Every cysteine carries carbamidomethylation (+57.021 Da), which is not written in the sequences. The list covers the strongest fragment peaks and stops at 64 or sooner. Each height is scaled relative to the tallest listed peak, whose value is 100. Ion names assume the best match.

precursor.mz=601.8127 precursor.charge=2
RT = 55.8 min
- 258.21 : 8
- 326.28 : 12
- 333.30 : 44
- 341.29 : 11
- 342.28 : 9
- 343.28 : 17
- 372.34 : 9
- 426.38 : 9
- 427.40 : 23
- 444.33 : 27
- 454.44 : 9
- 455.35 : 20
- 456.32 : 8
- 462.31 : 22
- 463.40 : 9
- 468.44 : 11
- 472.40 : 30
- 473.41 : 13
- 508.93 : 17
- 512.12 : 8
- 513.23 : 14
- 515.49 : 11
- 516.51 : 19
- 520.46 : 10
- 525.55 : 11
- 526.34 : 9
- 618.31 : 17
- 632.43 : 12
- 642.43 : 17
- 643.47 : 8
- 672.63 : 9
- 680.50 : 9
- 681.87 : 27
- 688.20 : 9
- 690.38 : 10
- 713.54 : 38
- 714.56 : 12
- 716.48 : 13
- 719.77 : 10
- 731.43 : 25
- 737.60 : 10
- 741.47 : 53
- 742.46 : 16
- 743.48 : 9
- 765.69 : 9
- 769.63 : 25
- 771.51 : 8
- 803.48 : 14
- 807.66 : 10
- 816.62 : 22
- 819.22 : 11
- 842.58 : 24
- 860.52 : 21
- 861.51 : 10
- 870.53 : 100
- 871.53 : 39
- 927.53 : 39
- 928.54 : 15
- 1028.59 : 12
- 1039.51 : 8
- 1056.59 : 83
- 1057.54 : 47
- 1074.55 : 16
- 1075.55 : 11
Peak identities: b7 (870.53) | b9 (1056.59) | b6 (741.47) | b9 M+1 (1057.54) | y3 (333.30) | b7 M+1 (871.53) | b8 (927.53) | b3 (472.40) | a3 or y4-H2O (444.33) | y7 (731.43) | y4 (462.31) | y8 (860.52) | y9^2+ (508.93) | y6 (618.31) | b2 (343.28) | b5 (642.43) | b6 M+1 (742.46) | b8 M+1 (928.54) | b3 M+1 (473.41) | b2-NH3 (326.28) | y8 M+1 (861.51) | y4 M+1 (463.40) | y2-H2O (258.21) | b5 M+1 (643.47)
Proposed sequence: WRELGVEGEK 99%
Mods: none
Formula: C53H83N15O17
Monoisotopic mass: 1201.6091 Da
Matched intensity: 57%
Bonds covered: 9 of 9
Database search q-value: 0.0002
Organism: Bdellovibrio bacteriovorus
Order not fixed by the main ion series: none

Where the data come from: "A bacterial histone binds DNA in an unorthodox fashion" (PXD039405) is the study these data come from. Recorded for this sample: organism: Bdellovibrio bacteriovorus; material: cells; extract: sucrose gradient top fraction (soluble cytosolic proteins); method: LTQ Orbitrap Velos, CID, 120 min stepped gradient. The protease here was trypsin. Fragment ions were generated by CID. Fragment m/z values are accurate only to about 0.5.